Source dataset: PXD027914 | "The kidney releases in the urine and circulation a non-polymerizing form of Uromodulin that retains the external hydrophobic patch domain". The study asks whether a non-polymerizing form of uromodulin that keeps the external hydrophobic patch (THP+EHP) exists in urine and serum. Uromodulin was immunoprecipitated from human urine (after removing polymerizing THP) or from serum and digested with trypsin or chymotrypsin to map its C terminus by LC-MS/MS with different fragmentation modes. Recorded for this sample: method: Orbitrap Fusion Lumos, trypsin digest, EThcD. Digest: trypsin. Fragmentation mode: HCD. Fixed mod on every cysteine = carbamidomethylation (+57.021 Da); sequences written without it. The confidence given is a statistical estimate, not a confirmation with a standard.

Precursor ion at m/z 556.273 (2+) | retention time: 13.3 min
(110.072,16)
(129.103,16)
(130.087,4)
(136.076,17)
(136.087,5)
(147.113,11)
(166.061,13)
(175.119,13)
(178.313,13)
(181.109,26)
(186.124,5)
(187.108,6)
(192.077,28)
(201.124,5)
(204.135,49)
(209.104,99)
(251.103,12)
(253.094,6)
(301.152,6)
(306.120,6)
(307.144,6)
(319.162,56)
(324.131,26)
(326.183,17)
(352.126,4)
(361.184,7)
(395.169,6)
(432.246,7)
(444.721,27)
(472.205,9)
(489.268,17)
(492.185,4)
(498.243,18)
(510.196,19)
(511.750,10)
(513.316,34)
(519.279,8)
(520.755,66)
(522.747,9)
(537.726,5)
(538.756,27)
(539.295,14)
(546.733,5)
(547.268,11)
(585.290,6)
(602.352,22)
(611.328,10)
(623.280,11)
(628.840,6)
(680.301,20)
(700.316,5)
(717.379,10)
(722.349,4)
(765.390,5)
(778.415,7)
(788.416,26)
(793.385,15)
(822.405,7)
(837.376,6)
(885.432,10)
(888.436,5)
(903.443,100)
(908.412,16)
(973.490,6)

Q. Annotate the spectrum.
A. 147.11 y1 +K, 204.14 y2 +G, 319.16 y3 +N[Deamidated], 432.25 y4 +I, 489.27 y5 +G, 602.35 y6 +L, 717.38 y7 +D, 788.42 y8 +A, 903.44 y9 +D, 520.76 y10++ +H, 209.10 b2 +AH, 324.13 b3 +D, 395.17 b4 +A, 510.20 b5 +D, 623.28 b6 +L, 680.30 b7 +G, 793.39 b8 +I, 908.41 b9 +N[Deamidated], 129.10 y1-H2O, 130.09 y1-NH3, 186.12 y2-H2O, 187.11 y2-NH3, 301.15 y3-H2O, 885.43 y9-H2O, 511.75 y10-H2O++, 306.12 b3-H2O, 492.19 b5-H2O, 181.11 a2, 765.39 a8, 547.27 parent-H2O++, 253.09 internal HD, 110.07 immonium H

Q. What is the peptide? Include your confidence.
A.
- AHDADLGIN[Deamidated]GK, very strong, 99%

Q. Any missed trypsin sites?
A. None present.

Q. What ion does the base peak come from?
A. m/z 903.443 = y9; the last 9 residues (DADLGINGK), charge 1+.

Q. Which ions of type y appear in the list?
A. y1, y2, y3, y4, y5, y6, y7, y8, y9 and y10.

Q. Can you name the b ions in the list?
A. b2, b3, b4, b5, b6, b7, b8 and b9.